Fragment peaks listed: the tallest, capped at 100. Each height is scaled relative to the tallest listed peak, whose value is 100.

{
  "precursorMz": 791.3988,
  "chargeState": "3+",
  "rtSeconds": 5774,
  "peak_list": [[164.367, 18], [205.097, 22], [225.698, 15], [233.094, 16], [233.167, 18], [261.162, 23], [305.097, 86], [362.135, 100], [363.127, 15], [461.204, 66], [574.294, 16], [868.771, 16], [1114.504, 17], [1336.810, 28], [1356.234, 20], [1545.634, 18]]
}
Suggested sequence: (fo)-GFEVLFLVDPIDEYAM(ox)TQLK
Posterior probability: 40%
Could also be: something else 60%
Measured neutral mass: 2371.175 Da
Identified fragments: 362.14 (b_3) | 461.20 (b_4) | 261.16 (int(LF)) | 205.10 (a_2) | 233.17 (int(LF-CO)) | 1114.50 (y_9) | 574.29 (b_5) | 233.09 (b_2)

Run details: In terms of species, the sample is from Sordaria macrospora. The sample: genotype: wild type; medium: SWG medium. Protein digestion was performed with trypsin. Acquisition details: instrument Q Exactive HF, fragmentation HCD.